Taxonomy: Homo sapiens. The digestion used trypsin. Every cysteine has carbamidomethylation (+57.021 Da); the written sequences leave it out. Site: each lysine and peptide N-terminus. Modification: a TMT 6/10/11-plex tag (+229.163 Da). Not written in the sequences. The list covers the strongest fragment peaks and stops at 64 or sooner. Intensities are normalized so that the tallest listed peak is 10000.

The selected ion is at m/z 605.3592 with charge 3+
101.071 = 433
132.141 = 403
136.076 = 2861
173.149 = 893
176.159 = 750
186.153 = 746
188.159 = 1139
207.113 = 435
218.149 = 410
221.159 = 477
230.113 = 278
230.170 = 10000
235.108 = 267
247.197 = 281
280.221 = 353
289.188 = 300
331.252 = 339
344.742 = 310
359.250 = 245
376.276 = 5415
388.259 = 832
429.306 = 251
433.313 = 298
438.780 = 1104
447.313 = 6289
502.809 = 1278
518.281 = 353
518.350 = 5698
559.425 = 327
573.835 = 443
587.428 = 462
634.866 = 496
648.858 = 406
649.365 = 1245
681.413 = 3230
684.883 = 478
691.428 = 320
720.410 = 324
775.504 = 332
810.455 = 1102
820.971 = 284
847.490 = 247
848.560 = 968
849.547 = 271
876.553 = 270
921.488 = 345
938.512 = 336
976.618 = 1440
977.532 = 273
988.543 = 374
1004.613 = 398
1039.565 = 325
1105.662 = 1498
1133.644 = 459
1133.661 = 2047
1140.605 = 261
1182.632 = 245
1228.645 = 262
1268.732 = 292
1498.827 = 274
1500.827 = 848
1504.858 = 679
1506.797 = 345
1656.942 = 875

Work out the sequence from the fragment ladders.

Precursor m/z = 605.3592, charge = 3+, neutral mass = 1813.056 Da.

From a start of water plus a proton (19.018), the y ions read from the C-terminal end:
y1 376.276: +357.258 = K(+229.16)
y2 447.313: +71.037 = A
y3 518.350: +71.037 = A
y4 681.413: +163.063 = Y
y5 810.455: +129.042 = E
y6 938.512: +128.057 = Q
y7 1039.565: +101.053 = T
Final y -> MH+: 774.50 = a stretch that the mass alone does not identify

Here is the b series, read from the N-terminus and starting from a proton (1.007):
b1 587.428: +586.421 = K(+229.16) with the terminal +229.16
b3 775.504: +188.076 = a gap that may be G + M, or S + T (this step gives no order)
b4 876.553: +101.049 = T
b5 1004.613: +128.060 = Q
b6 1133.661: +129.048 = E

Together the steps give K<188.076>TQEYAAK, with each open stretch written as its mass.

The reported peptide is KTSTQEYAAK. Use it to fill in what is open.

188.076 Da is TS, whose residues add up to 188.080.
Total: 1813.055 Da calculated, 1813.056 Da from the precursor.

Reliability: confident
Fragment assignments:
m/z 101.071: Q immonium
m/z 136.076: Y immonium
m/z 207.113: int. YA-CO
m/z 230.113: int. TQ
m/z 230.170: intact tag
m/z 235.108: int. YA
m/z 344.742: b2^2
m/z 359.250: y1-NH3
m/z 376.276: y1
m/z 388.259: b3^2
m/z 438.780: b4^2
m/z 447.313: y2
m/z 502.809: b5^2
m/z 518.350: y3
m/z 559.425: a1
m/z 587.428: b1
m/z 648.858: b7^2
m/z 681.413: y4
m/z 775.504: b3
m/z 810.455: y5
m/z 848.560: a4
m/z 876.553: b4
m/z 921.488: y6-NH3
m/z 938.512: y6
m/z 976.618: a5
m/z 1004.613: b5
m/z 1039.565: y7
m/z 1105.662: a6
m/z 1133.661: b6